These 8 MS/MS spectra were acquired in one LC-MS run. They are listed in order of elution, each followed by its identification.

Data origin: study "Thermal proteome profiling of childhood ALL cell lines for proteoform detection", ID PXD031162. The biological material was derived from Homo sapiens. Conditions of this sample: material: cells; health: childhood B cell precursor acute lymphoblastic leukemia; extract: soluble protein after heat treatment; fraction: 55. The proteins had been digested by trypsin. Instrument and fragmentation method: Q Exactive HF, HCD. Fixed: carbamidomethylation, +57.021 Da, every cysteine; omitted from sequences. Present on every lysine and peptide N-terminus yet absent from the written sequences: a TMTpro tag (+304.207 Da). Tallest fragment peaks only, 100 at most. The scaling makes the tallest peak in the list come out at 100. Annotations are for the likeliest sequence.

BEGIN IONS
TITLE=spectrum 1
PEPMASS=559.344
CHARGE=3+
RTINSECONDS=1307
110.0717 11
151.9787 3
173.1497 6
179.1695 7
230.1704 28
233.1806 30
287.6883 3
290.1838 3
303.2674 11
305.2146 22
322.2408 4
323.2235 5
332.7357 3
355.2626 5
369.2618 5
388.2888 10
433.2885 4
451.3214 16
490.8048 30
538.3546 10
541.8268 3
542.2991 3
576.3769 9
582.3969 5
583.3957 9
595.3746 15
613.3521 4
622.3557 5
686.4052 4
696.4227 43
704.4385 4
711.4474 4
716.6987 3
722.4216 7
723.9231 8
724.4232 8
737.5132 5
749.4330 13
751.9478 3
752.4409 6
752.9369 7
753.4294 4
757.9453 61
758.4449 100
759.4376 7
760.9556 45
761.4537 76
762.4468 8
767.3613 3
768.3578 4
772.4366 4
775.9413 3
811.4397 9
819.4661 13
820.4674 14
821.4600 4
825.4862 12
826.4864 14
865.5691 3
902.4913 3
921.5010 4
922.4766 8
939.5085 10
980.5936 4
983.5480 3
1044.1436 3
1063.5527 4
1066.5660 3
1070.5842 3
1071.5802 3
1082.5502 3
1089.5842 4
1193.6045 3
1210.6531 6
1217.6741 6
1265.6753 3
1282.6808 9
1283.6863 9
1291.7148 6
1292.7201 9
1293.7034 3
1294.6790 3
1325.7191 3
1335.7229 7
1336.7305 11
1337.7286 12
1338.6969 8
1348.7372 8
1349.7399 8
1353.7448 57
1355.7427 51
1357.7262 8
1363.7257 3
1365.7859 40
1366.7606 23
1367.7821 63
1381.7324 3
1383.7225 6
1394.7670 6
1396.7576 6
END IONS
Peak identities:
ion	m/z
y1	451.3214
y2	538.3546
y3	595.3746
y4	696.4227
y5	811.4397
y6	939.5085
b1	737.5132
b1++	369.2618
b2	865.5691
b2++	433.2885
b3	980.5936
b3++	490.8048
b6++	613.3521
y6-H2O	921.5010
y6-NH3	922.4766
cleaved tag	305.2146
Candidate: KQN(+0.98)TGSK
Confidence: 85%

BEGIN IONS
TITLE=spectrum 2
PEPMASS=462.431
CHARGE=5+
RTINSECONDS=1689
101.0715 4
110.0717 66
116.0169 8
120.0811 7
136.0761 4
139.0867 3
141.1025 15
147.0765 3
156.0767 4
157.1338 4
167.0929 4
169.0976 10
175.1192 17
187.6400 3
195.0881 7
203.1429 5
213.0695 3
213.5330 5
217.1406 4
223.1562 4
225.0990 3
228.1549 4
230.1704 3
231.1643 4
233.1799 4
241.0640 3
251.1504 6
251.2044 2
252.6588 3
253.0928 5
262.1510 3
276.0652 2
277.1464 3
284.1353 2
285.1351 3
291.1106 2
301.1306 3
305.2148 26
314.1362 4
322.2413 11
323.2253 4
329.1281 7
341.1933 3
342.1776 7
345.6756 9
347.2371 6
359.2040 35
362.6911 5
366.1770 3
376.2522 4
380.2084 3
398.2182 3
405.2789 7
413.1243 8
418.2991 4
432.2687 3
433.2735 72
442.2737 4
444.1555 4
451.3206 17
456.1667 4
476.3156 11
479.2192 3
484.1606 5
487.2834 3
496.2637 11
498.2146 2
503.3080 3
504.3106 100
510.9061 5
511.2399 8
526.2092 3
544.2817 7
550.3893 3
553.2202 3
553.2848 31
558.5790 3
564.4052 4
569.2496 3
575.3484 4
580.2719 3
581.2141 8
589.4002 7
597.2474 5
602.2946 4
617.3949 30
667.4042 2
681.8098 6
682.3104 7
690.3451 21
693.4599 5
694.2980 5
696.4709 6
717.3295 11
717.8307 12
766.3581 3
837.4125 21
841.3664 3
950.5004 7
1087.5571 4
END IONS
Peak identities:
ion	m/z
y1	175.1192
y2	262.1510
y3	359.2040
y4	496.2637
y5	553.2848
y5++	277.1464
y6	690.3451
y6++	345.6756
y7	837.4125
y8	950.5004
y9	1087.5571
y9++	544.2817
y11++	681.8098
y12++	717.3295
y13+++	510.9061
b1	433.2735
b2	504.3106
b3	617.3949
y3-H2O	341.1933
y3-NH3	342.1776
b2-NH3	487.2834
a1	405.2789
a2	476.3156
a3	589.4002
internal PA-CO	141.1025
internal HG-CO	167.0929
internal PA	169.0976
internal HG	195.0881
internal HL-CO	223.1562
internal DH-CO	225.0990
internal HL	251.1504
internal DH	253.0928
internal CD	276.0652
internal FH	285.1351
internal CPA	329.1281
internal DHL	366.1770
internal HLF	398.2182
internal CDH	413.1243
internal PACD	444.1555
internal FHGH	479.2192
internal ACDH	484.1606
internal CDHL	526.2092
internal PACDH	581.2141
internal PACDHL	694.2980
imm. Q	101.0715
imm. H	110.0717
imm. F	120.0811
cleaved tag	305.2148
y13+++ 13C	511.2399
y11++ 13C	682.3104
y12++ 13C	717.8307
Candidate: QALCPACDHLFHGHPSR with an M+1 precursor
Confidence: 99%

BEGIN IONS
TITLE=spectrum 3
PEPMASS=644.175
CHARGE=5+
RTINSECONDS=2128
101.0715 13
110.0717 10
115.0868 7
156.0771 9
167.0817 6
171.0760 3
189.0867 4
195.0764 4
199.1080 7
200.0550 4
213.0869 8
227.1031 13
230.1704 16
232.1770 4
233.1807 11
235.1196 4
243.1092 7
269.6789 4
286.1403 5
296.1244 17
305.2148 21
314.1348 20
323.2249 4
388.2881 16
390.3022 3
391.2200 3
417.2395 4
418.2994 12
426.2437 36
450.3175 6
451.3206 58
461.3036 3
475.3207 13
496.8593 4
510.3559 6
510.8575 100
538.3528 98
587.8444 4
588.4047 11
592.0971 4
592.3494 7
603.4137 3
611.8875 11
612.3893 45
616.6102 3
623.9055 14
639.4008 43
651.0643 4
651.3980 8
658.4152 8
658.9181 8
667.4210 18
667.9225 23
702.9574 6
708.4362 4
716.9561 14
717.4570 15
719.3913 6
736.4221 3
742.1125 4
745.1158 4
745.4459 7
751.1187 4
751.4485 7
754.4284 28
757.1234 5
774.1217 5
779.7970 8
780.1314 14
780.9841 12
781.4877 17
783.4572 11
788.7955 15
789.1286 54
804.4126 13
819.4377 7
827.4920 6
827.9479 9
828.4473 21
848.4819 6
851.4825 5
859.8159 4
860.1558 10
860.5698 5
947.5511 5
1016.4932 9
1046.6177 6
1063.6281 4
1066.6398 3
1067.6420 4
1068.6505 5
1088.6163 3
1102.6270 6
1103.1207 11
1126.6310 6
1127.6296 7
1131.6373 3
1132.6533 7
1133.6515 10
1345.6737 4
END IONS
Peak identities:
ion	m/z
y1	451.3206
y2	538.3528
y2++	269.6789
y3	639.4008
y4	754.4284
y5	851.4825
y5++	426.2437
y12++	827.9479
b1	418.2994
b2	475.3207
b3	588.4047
b4++	510.8575
b6++	623.9055
b7++	667.4210
b8++	716.9561
b9++	780.9841
b12+++	651.0643
b16+++	788.7955
y4-H2O	736.4221
y5-H2O++	417.2395
y12-NH3++	819.4377
b7-H2O++	658.4152
b8-NH3++	708.4362
a1	390.3022
internal TS-H2O	171.0760
internal TS	189.0867
internal PT	199.1080
internal PN(+0.98)	213.0869
internal PE	227.1031
internal PH	235.1196
internal PES-H2O	296.1244
internal PES	314.1348
internal PHR	391.2200
internal GIK	603.4137
imm. Q	101.0715
imm. H	110.0717
cleaved tag	305.2148
b12+++ 13C	651.3980
b7-H2O++ 13C	658.9181
b7++ 13C	667.9225
b8++ 13C	717.4570
b9++ 13C	781.4877
b16+++ 13C	789.1286
y12++ 13C	828.4473
Candidate: LGIKPESVQPHRPTTNPN(+0.98)TSK with an M+2 precursor
Confidence: 90%

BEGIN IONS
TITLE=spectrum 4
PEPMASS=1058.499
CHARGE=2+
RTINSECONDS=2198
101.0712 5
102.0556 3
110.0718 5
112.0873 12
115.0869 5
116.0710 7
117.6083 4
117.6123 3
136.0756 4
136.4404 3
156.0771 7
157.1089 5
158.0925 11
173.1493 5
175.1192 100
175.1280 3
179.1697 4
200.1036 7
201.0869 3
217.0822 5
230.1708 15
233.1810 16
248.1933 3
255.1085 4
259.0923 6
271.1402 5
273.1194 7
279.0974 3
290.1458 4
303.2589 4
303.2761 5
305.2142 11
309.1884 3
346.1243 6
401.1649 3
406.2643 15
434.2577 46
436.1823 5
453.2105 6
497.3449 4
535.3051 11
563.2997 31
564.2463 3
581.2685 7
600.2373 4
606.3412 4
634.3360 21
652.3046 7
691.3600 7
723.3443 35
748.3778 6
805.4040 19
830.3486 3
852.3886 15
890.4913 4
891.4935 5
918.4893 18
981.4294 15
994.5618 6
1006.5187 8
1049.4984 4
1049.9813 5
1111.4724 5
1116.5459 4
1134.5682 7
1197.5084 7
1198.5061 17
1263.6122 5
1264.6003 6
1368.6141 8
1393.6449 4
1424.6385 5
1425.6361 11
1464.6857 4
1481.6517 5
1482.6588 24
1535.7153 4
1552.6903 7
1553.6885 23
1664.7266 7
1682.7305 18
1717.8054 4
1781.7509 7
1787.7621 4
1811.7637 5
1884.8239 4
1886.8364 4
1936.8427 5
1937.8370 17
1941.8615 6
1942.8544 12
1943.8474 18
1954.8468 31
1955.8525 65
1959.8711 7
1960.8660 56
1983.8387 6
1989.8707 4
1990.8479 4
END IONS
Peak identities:
ion	m/z
y1	175.1192
y2	290.1458
y3	453.2105
y4	581.2685
y5	652.3046
y6	723.3443
y7	852.3886
y8	981.4294
y10	1197.5084
y13	1424.6385
y14	1481.6517
y15	1552.6903
b1	434.2577
b2	563.2997
b3	634.3360
b4	691.3600
b5	748.3778
b6	805.4040
b7	918.4893
b9	1134.5682
b10	1263.6122
y1-H2O	157.1089
y1-NH3	158.0925
y2-NH3	273.1194
y3-NH3	436.1823
y4-NH3	564.2463
y16-NH3	1664.7266
b9-H2O	1116.5459
a1	406.2643
a2	535.3051
a3	606.3412
a7	890.4913
internal AQ	200.1036
internal EA	201.0869
internal SE	217.0822
internal EE	259.0923
internal AAQ	271.1402
internal YD	279.0974
internal SEE	346.1243
internal EEAA	401.1649
imm. Q	101.0712
imm. E	102.0556
imm. R-NH3	112.0873
imm. Y	136.0756
cleaved tag	305.2142
a7 13C	891.4935
y10 13C	1198.5061
y13 13C	1425.6361
y14 13C	1482.6588
y15 13C	1553.6885
Candidate: EEAGGGISEEEAAQYDR with an M+1 precursor
Confidence: 99%

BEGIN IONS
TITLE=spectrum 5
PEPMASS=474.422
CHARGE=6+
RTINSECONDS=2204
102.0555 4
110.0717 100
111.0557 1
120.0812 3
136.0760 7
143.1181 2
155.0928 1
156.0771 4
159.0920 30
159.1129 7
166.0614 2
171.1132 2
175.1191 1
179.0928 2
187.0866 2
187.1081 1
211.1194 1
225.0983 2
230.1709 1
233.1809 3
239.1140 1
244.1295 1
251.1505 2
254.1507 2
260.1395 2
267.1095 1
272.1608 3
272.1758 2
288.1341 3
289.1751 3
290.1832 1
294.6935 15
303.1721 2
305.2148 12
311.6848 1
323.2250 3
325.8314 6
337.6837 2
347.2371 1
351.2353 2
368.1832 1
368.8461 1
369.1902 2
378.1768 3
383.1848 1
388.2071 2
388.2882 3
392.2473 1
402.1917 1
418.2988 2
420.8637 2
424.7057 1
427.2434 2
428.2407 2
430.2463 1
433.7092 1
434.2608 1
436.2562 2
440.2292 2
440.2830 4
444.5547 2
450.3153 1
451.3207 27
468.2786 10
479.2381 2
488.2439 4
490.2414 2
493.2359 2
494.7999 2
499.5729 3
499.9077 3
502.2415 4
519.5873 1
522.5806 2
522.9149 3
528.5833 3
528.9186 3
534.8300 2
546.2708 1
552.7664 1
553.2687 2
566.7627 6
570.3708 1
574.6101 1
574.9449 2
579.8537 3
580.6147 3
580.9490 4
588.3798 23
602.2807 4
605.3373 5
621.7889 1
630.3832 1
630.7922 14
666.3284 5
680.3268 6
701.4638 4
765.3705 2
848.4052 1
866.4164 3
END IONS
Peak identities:
ion	m/z
y1	451.3207
y2	588.3798
y2++	294.6935
y3	701.4638
y3++	351.2353
y5++	494.7999
y7++	579.8537
b1	468.2786
b2	605.3373
b2++	303.1721
b3	765.3705
b3++	383.1848
b4	866.4164
b4++	433.7092
b5++	502.2415
b6++	566.7627
b6+++	378.1768
b7++	602.2807
b8++	630.7922
b8+++	420.8637
b9++	680.3268
b10+++	499.5729
b11+++	528.5833
b13+++	580.6147
y2-H2O	570.3708
b4-H2O	848.4052
b4-H2O++	424.7057
b5-H2O++	493.2359
b8-H2O++	621.7889
a1	440.2830
internal GL-CO	143.1181
internal SV-CO	159.1129
internal GL	171.1132
internal SV	187.1081
internal TH-CO	211.1194
internal HS	225.0983
internal TH	239.1140
internal SVG	244.1295
internal IH	251.1505
internal GLT-H2O	254.1507
internal TW-CO	260.1395
internal HE	267.1095
internal GLT	272.1608
internal TW	288.1341
imm. E	102.0555
imm. H	110.0717
imm. Y	136.0760
imm. W	159.0920
cleaved tag	305.2148
b10+++ 13C	499.9077
b11+++ 13C	528.9186
b13+++ 13C	580.9490
Candidate: YHCTHEAGVHSVGLTWIHK with an M+1 precursor
Confidence: 99%

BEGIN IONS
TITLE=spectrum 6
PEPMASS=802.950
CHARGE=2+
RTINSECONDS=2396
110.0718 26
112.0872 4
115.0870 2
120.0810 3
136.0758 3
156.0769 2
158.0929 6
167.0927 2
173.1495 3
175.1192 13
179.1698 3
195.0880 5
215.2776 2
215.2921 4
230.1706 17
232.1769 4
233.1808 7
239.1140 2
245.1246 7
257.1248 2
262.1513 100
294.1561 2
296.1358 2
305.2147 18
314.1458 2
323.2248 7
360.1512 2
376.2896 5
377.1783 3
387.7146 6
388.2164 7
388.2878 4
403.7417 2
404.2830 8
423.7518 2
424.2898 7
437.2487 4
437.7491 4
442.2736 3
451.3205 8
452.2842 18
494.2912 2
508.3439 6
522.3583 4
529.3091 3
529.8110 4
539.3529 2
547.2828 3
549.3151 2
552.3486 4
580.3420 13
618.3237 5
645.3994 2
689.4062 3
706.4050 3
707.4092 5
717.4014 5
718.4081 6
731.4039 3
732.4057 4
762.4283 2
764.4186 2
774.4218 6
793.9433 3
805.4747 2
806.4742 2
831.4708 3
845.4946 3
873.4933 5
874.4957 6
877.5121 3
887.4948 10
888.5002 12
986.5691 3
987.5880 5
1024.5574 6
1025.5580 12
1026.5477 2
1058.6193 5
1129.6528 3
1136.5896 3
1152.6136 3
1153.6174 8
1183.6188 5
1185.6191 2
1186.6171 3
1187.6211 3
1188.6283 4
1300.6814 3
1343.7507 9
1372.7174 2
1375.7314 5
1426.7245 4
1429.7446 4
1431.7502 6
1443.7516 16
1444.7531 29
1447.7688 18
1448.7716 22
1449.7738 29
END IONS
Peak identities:
ion	m/z
y1	175.1192
y2	262.1513
y3	377.1783
y5	547.2828
y6	618.3237
y7	731.4039
y9	887.4948
y10	1024.5574
y11	1152.6136
b1	452.2842
b2	580.3420
b3	717.4014
b4	774.4218
b5	873.4933
b6	986.5691
b7++	529.3091
y1-NH3	158.0929
y2-NH3	245.1246
y3-NH3	360.1512
a1	424.2898
a2	552.3486
a3	689.4062
a5	845.4946
internal HGV	294.1561
imm. H	110.0718
imm. R-NH3	112.0872
imm. F	120.0810
cleaved tag	305.2147
b7++ 13C	529.8110
b3 13C	718.4081
y7 13C	732.4057
b5 13C	874.4957
y9 13C	888.5002
y10 13C	1025.5580
y11 13C	1153.6174
Candidate: FQHGVIAAVDSR with an M+1 precursor
Confidence: 99%

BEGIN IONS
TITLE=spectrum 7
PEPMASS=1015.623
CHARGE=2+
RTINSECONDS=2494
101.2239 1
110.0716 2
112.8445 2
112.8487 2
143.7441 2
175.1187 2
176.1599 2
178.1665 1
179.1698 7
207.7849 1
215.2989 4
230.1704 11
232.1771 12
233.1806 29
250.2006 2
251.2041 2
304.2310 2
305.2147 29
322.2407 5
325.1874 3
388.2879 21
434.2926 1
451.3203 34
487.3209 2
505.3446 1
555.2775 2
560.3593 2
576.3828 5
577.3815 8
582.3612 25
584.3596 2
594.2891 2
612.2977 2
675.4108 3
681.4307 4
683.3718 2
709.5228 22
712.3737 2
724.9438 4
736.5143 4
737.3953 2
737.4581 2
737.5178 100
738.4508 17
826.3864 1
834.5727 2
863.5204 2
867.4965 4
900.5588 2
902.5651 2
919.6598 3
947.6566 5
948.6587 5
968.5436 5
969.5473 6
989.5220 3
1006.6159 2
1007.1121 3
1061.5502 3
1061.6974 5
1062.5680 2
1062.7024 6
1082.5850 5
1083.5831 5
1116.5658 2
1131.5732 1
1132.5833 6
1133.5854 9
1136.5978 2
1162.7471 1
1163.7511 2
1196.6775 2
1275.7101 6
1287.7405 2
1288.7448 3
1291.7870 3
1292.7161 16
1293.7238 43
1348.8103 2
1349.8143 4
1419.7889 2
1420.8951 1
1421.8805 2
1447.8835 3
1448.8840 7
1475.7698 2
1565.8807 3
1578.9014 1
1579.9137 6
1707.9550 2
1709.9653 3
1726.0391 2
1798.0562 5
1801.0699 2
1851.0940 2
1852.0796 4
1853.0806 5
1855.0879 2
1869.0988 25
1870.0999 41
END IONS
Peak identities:
ion	m/z
y1	451.3203
y2	582.3612
y3	681.4307
y4	738.4508
y5	867.4965
y6	968.5436
y7	1082.5850
y9	1292.7161
b1	737.5178
b2	834.5727
b3	947.6566
b4	1061.6974
b5	1162.7471
b6	1291.7870
b7	1348.8103
b8	1447.8835
y1-NH3	434.2926
a1	709.5228
a3	919.6598
prec-NH3++	1006.6159
internal PLN	325.1874
internal PLNTE	555.2775
internal PLNTEG	612.2977
cleaved tag	305.2147
b3 13C	948.6587
y6 13C	969.5473
prec-NH3++ 13C	1007.1121
b4 13C	1062.7024
y7 13C	1083.5831
b5 13C	1163.7511
y9 13C	1293.7238
b7 13C	1349.8143
b8 13C	1448.8840
Candidate: KPLNTEGVMK with an M+1 precursor
Confidence: 99%

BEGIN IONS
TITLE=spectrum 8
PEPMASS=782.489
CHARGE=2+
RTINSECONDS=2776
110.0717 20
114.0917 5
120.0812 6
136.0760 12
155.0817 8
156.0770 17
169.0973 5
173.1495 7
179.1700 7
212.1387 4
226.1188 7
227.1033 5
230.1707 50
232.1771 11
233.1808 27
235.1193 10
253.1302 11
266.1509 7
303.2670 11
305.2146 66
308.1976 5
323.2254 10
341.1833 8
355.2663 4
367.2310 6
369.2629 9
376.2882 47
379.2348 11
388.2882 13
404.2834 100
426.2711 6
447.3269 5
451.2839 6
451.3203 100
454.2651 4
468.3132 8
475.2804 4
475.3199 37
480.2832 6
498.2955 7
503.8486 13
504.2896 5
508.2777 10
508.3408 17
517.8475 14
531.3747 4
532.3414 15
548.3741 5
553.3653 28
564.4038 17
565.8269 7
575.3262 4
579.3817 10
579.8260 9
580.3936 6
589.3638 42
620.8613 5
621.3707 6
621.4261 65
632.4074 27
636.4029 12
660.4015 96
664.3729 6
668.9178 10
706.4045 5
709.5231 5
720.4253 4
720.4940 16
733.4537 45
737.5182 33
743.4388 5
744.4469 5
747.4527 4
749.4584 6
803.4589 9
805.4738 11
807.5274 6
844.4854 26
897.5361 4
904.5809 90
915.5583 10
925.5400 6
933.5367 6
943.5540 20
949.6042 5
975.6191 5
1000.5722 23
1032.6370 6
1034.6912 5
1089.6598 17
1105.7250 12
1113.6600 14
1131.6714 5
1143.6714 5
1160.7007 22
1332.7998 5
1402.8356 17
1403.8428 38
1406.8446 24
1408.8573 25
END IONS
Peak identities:
ion	m/z
y1	451.3203
y2	564.4038
y3	621.4261
y4	720.4940
y5	807.5274
y6	904.5809
y7	975.6191
y8	1032.6370
y9	1089.6598
y10	1160.7007
b1	404.2834
b2	475.3199
b3	532.3414
b4	589.3638
b5	660.4015
b7	844.4854
b8	943.5540
b9	1000.5722
b10	1113.6600
y10-NH3	1143.6714
b8-H2O	925.5400
a1	376.2882
a2	447.3269
a5	632.4074
a8	915.5583
internal AP	169.0973
internal GAP	226.1188
internal PSVG	341.1833
internal PSVGI	454.2651
cleaved tag	305.2146
Candidate: VAGGAPSVGIK
Confidence: 99%